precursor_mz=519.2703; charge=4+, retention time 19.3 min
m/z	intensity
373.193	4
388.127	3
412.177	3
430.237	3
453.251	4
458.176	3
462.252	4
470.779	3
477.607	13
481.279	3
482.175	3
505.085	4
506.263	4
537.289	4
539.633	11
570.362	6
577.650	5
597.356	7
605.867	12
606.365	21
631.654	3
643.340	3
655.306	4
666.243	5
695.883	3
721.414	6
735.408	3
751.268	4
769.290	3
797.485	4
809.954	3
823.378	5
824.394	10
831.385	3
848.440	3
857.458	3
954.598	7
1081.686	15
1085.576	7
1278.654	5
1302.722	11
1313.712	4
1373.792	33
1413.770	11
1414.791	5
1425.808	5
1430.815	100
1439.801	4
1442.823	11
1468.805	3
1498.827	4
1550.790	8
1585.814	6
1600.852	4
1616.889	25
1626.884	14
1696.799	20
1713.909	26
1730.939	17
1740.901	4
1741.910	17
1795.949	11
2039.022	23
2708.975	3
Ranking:
1. EDVNWGYEKRNLARVPK	99%
Modifications: none; Elemental formula: C92H144N28O27; Matched intensity: 50%; Cleavages seen: 8 of 16; Protein match: Secretogranin-1 (CHGB, P05060); Protein positions: 578-594; Species: Homo sapiens; Measured neutral mass: 2073.052 Da; Residues whose order the peaks leave open: E1-V3, K9-R10, N11-L12, A13-K17
Fragment ions: b4 = 458.176; y12+++ = 477.607; y13+++ = 539.633; y5 = 570.362; y14+++ = 577.650; y10-NH3++ = 597.356; y10++ = 605.867; y7 = 797.485; y14-NH3++ = 857.458; y9 = 1081.686; y11 = 1373.792; y12-NH3 = 1413.770; y12-NH3 isotope = 1414.791; y12 = 1430.815; y13 = 1616.889; y14-NH3 = 1713.909; y14 = 1730.939

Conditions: The sample under study is from Homo sapiens. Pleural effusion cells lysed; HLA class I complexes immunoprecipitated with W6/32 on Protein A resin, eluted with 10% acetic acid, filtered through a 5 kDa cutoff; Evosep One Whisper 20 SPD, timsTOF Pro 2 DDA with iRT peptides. Conditions of this sample: material: pleural effusion cells; clinical group: epithelioid malignant pleural mesothelioma; extract: HLA class I peptides (W6/32 immunoprecipitation). Data were acquired on peptides that had not been treated with a protease. Note that the instrument was Bruker Daltonics timsTOF series.